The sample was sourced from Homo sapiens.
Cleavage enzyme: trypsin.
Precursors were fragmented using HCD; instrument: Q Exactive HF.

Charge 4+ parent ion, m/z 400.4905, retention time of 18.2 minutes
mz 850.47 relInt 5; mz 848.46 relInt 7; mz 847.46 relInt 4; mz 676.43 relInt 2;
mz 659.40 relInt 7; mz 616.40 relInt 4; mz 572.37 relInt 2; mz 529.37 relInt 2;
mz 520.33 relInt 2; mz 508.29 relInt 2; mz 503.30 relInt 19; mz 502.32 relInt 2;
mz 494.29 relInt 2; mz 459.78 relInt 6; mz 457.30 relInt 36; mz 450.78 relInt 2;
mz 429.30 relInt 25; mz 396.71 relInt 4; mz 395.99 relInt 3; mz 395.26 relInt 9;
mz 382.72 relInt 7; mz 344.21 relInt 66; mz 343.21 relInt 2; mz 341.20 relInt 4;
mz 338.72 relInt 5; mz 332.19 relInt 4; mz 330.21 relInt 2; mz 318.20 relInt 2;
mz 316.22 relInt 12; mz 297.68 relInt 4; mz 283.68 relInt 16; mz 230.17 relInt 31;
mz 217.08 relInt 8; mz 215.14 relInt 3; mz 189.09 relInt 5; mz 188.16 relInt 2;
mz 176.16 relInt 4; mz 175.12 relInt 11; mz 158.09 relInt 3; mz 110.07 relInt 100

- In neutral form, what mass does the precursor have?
  Taking the proton mass 1.00728 off the m/z and then multiplying by 4 gives 1597.933 Da.

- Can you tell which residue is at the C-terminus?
  Arginine, written R.

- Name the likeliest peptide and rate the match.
  [+229.1629]-NLHSEISGK[+229.1629]R
Assignment confidence: firm

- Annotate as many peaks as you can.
  110.07 -> immonium H, 344.21 -> b1, 457.30 -> b2, 230.17 -> whole tag, 429.30 -> a2, 503.30 -> y7^2, 316.22 -> a1, 175.12 -> y1, 395.26 -> y5^2, 217.08 -> int. SE, 659.40 -> y4-NH3, 459.78 -> y6^2, 338.72 -> y4^2, 189.09 -> int. SE-CO, 332.19 -> b4-H2O^2, 396.71 -> b5-H2O^2, 297.68 -> b3^2, 341.20 -> b4^2, 158.09 -> y1-NH3, 395.99 -> precursor-H2O^4, 572.37 -> y3-NH3, 494.29 -> y7-H2O^2, 502.32 -> int. SGK[+229.1629], 450.78 -> y6-H2O^2, 330.21 -> y4-NH3^2, 676.43 -> y4

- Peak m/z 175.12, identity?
  At m/z 175.12 the ion is y1, which denotes the last residue (R), charge 1+.

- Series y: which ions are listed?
  y1, y4, y5, y6 and y7.

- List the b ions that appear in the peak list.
  b1, b2, b3 and b4.

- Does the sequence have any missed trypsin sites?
  Missed after K9; count 1.